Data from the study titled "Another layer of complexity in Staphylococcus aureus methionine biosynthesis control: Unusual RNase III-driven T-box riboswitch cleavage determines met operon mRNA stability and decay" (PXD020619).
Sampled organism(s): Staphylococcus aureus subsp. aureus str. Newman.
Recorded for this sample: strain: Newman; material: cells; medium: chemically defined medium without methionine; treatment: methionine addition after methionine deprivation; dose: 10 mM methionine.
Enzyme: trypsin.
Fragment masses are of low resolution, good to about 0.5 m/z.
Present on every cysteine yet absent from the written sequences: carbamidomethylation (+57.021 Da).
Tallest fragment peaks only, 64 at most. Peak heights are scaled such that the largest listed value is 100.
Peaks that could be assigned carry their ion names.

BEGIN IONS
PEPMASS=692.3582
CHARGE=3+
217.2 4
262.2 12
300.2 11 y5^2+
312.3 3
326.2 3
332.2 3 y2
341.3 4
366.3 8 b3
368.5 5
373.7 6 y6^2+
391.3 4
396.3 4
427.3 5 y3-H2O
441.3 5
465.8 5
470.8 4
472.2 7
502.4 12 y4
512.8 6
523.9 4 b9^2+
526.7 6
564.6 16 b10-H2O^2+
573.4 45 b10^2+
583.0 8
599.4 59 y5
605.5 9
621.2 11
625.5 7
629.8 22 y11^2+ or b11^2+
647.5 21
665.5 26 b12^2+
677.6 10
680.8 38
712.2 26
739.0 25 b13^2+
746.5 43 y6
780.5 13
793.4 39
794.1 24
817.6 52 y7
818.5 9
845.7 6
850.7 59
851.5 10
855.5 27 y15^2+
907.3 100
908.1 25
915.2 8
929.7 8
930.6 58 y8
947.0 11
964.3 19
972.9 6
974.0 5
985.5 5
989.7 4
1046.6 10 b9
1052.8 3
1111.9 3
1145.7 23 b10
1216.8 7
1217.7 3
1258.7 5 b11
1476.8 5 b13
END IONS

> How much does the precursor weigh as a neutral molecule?
The calculation (m/z − 1.00728) × 3 returns 2074.053 Da.

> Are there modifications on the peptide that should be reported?
Yes, it has a heavy SILAC label on R18.

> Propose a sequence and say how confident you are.
SDYPNQINNVLAFPGIFR[Label:13C(6)15N(4)]
ID confidence: 0.99

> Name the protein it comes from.
NADP-dependent malic enzyme, malate dehydrogenase (maeB, A0A0H3K8Z1), residues 309 to 326.